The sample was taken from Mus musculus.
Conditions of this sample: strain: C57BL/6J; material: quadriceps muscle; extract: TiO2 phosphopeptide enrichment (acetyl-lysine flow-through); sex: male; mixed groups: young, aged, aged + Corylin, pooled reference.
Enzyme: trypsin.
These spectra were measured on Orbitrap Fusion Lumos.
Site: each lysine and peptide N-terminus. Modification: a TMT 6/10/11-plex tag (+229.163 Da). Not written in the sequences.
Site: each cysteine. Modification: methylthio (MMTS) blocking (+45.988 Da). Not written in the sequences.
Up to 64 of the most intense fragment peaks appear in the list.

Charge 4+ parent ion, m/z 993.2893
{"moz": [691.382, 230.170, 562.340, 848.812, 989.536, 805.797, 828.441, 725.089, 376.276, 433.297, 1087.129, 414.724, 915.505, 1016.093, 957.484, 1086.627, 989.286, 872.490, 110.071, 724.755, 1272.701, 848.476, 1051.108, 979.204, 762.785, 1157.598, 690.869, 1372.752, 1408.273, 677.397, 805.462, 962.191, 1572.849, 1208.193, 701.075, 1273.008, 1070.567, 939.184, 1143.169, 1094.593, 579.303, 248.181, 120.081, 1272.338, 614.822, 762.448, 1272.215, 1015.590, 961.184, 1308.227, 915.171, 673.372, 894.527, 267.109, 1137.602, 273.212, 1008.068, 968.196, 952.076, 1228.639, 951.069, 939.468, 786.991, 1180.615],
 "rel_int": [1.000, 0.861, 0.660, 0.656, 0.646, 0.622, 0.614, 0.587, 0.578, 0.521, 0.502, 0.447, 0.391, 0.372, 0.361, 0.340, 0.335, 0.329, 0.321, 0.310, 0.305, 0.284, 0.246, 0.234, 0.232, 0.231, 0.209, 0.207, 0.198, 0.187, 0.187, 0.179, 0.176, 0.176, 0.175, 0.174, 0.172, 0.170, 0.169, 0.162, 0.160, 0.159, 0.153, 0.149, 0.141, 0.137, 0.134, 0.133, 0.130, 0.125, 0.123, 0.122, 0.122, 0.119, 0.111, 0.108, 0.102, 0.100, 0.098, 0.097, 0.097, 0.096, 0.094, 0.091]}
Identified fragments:
110.071 immonium H
230.170 tag ion
376.276 y1
414.724 y5(2+)
433.297 y2
562.340 y3
579.303 y8(2+)
614.822 y9(2+)
673.372 y4-18
691.382 y4
828.441 y5
894.527 b9(2+)
939.468 y6-18
951.069 b10(2+)
957.484 y6
1070.567 y7
1157.598 y8
1228.639 y9
Suggested sequence: KQIEQEKSELQAALEEAEASLEHEEGK (highly likely, 90%)
Modifications: only the fixed ones
Explained intensity: 38%
Backbone bonds with an ion: 11 of 26
Protein's organism: Mus musculus
Stretches of unproven order: K1-E9, Q11-E18